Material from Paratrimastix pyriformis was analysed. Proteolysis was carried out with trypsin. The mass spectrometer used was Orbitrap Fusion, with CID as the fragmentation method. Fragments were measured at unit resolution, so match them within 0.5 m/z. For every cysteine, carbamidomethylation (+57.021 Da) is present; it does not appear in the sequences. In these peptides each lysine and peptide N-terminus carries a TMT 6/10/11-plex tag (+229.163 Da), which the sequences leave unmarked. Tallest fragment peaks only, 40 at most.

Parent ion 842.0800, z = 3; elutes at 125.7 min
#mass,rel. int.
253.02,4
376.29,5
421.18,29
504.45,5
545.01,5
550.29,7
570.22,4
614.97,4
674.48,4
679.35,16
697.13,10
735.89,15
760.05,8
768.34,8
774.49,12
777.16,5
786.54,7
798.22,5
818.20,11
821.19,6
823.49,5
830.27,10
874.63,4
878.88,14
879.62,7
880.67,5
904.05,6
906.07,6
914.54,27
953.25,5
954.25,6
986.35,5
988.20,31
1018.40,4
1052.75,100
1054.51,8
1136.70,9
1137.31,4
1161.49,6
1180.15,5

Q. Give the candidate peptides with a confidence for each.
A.
  AYHEQLSVAEITNAAFEPASM[Oxidation]: 99%

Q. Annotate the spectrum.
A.
253.02	y2
421.18	y4
550.29	y5
697.13	y6
768.34	y7
1054.51	y10
614.97	b9²⁺
735.89	b11²⁺
786.54	b12²⁺
878.88	b14²⁺
914.54	b15²⁺
988.20	b16²⁺
1052.75	b17²⁺
1136.70	b19²⁺
1180.15	b20²⁺
679.35	b10²⁺ or y6-H2O

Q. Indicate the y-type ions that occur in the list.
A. y2, y4, y5, y6, y7 and y10.

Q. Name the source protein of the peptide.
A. Tubulin alpha chain (PAPYR_3322, A0ABQ8UMB2), residues 281 to 301.

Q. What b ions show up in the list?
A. b9, b11, b12, b14, b15, b16, b17, b19 and b20.

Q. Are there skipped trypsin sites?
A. None.